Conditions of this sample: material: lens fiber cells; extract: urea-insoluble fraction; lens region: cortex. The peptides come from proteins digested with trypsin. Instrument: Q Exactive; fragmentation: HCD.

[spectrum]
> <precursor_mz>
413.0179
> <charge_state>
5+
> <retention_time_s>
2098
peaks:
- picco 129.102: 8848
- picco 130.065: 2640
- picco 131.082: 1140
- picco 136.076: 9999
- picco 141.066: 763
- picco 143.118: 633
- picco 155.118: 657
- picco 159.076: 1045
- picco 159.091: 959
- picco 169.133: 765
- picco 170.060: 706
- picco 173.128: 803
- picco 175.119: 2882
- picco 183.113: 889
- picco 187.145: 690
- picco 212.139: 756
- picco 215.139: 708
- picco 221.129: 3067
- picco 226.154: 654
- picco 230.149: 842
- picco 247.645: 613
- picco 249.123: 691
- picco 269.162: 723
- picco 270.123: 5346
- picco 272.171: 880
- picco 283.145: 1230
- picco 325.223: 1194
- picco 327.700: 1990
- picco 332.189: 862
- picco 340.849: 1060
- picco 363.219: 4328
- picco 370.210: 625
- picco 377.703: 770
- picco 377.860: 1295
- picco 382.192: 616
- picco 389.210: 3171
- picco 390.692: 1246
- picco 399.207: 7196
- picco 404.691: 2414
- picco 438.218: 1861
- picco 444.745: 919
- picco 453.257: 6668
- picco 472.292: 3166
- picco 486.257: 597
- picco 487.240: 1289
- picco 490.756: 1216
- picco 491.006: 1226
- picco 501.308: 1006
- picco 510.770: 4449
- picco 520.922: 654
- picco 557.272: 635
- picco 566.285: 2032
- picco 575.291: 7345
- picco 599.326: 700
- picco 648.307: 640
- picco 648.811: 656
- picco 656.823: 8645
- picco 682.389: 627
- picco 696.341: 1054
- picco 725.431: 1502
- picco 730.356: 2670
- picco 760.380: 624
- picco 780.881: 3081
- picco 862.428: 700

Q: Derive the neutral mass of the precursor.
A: A neutral mass of 2060.053 Da follows from (m/z − 1.00728) × 5.

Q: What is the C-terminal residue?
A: That is arginine (R).

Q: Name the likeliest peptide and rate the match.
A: TGTKITFYEDKNFQGRR
Estimated confidence: confident

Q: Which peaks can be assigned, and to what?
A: 136.076 immonium Y, 656.823 y10++, 575.291 y9++, 453.257 y7++, 510.770 y8++, 389.210 y6++, 780.881 y12++, 221.129 TF-CO internal, 175.119 y1, 730.356 y11++, 566.285 y9-H2O++, 438.218 y10+++, 487.240 y11+++, 131.082 a2, 340.849 y8+++, 159.076 b2, 501.308 b5, 444.745 y7-NH3++, 332.189 y5++, 230.149 TK internal, 141.066 b2-H2O, 212.139 TK-H2O internal, 215.139 IT internal, 249.123 TF internal, 187.145 IT-CO internal, 648.811 y10-NH3++ M+1, 520.922 y12+++, 648.307 y10-NH3++, 370.210 b4-H2O, 760.380 y6-NH3

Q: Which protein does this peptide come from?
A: Gamma-crystallin S (CRYGS, P22914), residues 4 to 20.

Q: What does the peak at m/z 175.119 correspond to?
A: The ion y1 accounts for m/z 175.119: the last residue (R), charge 1+.